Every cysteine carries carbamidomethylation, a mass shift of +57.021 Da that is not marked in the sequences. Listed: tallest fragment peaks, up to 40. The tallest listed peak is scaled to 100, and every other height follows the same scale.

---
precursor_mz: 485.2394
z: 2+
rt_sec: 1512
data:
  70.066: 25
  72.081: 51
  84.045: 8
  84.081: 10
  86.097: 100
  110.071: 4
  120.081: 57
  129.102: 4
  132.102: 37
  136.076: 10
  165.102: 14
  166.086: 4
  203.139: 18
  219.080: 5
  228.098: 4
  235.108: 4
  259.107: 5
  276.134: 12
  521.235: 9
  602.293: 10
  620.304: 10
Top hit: FQSSAVM[Oxidation]AL (prob. 0.99)
Modified residues: oxidation on M7 | Chemical formula: C42H68N10O14S | Calculated mass: 968.4637 Da | Share of listed intensity explained: 80% | Bonds covered: 5 of 8 | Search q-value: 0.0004 | Observed mass: 968.464 Da | Termini: one end was not made by the enzyme | Stretches of unproven order: F1-Q2, S3-A5
What each peak is: 132.10 y1 | 203.14 y2 | 276.13 b2 | 521.24 b5 | 620.30 b6 | 259.11 b2-NH3 | 602.29 b6-H2O | 219.08 int M[Oxidation]A | 72.08 imm. V | 84.05 imm. Q-NH3 | 86.10 imm. L/I | 120.08 imm. F

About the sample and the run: Species: Homo sapiens. Quantitative label-free proteomics of neutrophil extracellular trap (NET) proteins released by ultra-pure neutrophils stimulated with PMA (NOX2-dependent) or the calcium ionophore A23187 (NOX2-independent) for 4 h. These runs hold NETs from three healthy donors, each stimulated with both agonists; the wider study also compares rheumatoid arthritis and lupus neutrophils. The sample: material: neutrophil extracellular trap proteins (nuclease-released); treatment: PMA (phorbol 12-myristate 13-acetate); dose: 50 nM; time: 4 h stimulation; medium: RPMI 1640 with 2% human AB serum. The digesting enzyme was trypsin. Spectra from Q Exactive.